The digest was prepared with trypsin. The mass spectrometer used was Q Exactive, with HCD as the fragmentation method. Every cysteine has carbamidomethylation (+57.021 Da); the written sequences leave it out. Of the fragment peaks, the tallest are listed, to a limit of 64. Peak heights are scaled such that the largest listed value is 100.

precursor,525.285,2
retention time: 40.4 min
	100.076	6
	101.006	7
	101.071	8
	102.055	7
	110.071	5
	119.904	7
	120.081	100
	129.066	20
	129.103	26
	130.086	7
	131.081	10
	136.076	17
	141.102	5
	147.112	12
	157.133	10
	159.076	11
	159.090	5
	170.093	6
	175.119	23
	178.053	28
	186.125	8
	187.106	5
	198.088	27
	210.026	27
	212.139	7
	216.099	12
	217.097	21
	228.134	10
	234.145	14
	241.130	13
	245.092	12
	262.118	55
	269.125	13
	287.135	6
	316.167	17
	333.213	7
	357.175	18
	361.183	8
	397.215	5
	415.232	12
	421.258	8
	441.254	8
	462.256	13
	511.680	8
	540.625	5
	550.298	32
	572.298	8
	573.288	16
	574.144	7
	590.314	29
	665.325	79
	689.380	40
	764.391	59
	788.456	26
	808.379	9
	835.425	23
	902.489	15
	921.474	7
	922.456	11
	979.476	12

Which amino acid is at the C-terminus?
K, that is, lysine.

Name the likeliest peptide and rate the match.
FNVVQEVSK [confident, 99%]

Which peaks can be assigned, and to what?
immonium Q: 101.071
immonium E: 102.055
immonium F: 120.081
y1-H2O: 129.103
y1-NH3: 130.086
y1: 147.112
y2: 234.145
b2-NH3: 245.092
b2: 262.118
y3: 333.213
internal VQE: 357.175
b3: 361.183
y4: 462.256
y5-H2O: 572.298
y5-NH3: 573.288
y5: 590.314
y6: 689.380
y7: 788.456
y8: 902.489

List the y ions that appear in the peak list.
y1, y2, y3, y4, y5, y6, y7 and y8.

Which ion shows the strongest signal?
m/z 120.081: immonium F, the immonium ion of phenylalanine.